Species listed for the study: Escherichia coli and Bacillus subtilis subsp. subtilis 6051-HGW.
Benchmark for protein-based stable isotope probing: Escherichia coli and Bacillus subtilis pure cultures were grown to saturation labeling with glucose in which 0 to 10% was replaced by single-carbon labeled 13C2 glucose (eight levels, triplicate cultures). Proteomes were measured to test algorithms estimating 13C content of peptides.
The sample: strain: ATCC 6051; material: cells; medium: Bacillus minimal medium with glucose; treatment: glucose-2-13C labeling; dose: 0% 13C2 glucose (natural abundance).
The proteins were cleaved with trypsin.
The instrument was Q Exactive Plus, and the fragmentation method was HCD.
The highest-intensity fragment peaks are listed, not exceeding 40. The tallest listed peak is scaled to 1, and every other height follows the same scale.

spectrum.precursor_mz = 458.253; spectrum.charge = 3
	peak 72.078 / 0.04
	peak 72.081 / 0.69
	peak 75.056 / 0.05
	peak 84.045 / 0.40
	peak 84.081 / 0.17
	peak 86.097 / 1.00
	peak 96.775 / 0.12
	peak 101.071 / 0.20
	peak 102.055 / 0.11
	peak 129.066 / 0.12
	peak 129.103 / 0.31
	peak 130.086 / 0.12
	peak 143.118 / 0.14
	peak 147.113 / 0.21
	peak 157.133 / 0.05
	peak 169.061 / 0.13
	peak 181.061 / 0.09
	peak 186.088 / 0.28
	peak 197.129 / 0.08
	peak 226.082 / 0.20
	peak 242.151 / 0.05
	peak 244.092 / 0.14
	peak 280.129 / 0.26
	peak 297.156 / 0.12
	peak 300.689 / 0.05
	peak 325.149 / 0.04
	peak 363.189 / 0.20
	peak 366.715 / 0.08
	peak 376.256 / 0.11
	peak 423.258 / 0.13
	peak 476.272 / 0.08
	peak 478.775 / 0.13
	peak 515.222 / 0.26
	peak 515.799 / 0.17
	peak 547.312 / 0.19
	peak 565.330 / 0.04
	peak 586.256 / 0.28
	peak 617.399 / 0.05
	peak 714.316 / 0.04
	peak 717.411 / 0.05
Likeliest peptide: ENVGQIDQITKK (prob. 99%)
Modifications: none | Theoretical neutral mass: 1371.7358 Da | Intensity explained: 67% | Bond coverage: 7 of 11 | Source protein: Putative sensory transducer protein YfmS (yfmS, O06477) | Residues: 221-232 | Precursor neutral mass: 1371.737 Da | Residues whose order the peaks leave open: E1-N2, G4-Q5, Q8-I9, T10-K11
Peak identities:
	peak 72.078 / 0.04 (none)
	peak 72.081 / 0.69 (immonium V)
	peak 75.056 / 0.05 (none)
	peak 84.045 / 0.40 (immonium E-H2O)
	peak 84.081 / 0.17 (immonium K-NH3)
	peak 86.097 / 1.00 (immonium L/I)
	peak 96.775 / 0.12 (none)
	peak 101.071 / 0.20 (immonium Q)
	peak 102.055 / 0.11 (a1+)
	peak 129.066 / 0.12 (none)
	peak 129.103 / 0.31 (y1-H2O+)
	peak 130.086 / 0.12 (y1-NH3+)
	peak 143.118 / 0.14 (none)
	peak 147.113 / 0.21 (y1+)
	peak 157.133 / 0.05 (none)
	peak 169.061 / 0.13 (none)
	peak 181.061 / 0.09 (none)
	peak 186.088 / 0.28 (int GQ)
	peak 197.129 / 0.08 (none)
	peak 226.082 / 0.20 (b2-H2O+)
	peak 242.151 / 0.05 (int QI)
	peak 244.092 / 0.14 (b2+)
	peak 280.129 / 0.26 (none)
	peak 297.156 / 0.12 (none)
	peak 300.689 / 0.05 (y5-NH3++)
	peak 325.149 / 0.04 (b3-H2O+)
	peak 363.189 / 0.20 (none)
	peak 366.715 / 0.08 (y6++)
	peak 376.256 / 0.11 (y3+)
	peak 423.258 / 0.13 (y7++)
	peak 476.272 / 0.08 (none)
	peak 478.775 / 0.13 (y8-NH3++)
	peak 515.222 / 0.26 (none)
	peak 515.799 / 0.17 (y9++)
	peak 547.312 / 0.19 (none)
	peak 565.330 / 0.04 (y10++)
	peak 586.256 / 0.28 (none)
	peak 617.399 / 0.05 (y5+)
	peak 714.316 / 0.04 (none)
	peak 717.411 / 0.05 (none)